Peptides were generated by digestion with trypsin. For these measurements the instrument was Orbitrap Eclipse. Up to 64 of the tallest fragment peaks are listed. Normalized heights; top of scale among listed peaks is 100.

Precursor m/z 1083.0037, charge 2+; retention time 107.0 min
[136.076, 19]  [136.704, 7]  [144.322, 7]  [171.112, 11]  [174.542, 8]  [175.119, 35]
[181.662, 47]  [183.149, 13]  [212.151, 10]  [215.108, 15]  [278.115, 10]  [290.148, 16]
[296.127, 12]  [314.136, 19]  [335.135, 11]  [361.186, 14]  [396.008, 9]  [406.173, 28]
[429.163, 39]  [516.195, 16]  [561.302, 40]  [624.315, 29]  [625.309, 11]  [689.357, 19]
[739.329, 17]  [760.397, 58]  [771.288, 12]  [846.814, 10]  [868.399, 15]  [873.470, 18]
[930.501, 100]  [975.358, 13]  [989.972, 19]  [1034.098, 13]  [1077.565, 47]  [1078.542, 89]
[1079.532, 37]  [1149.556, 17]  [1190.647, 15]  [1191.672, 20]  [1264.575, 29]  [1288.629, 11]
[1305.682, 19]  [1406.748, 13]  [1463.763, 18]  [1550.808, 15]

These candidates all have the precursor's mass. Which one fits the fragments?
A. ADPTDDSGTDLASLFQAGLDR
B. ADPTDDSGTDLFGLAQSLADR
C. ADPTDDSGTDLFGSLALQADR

B - ADPTDDSGTDLFGLAQSLADR.

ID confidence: confident
Ions assigned:
| m/z | ion |
|---|---|
| 171.11 | int(GL) |
| 175.12 | y1 |
| 290.15 | y2 |
| 296.13 | int(DPT-H2O) |
| 314.14 | int(DPT) |
| 361.19 | y3 |
| 429.16 | int(DPTD) |
| 516.20 | int(PTDDS) |
| 561.30 | y5 |
| 689.36 | y6 |
| 760.40 | y7 |
| 873.47 | y8 |
| 930.50 | y9 |
| 975.36 | b10 |
| 989.97 | y19^2 |
| 1077.57 | y10 |
| 1190.65 | y11 |
| 1288.63 | y12-NH3 |
| 1305.68 | y12 |
| 1406.75 | y13 |
| 1463.76 | y14 |
| 1550.81 | y15 |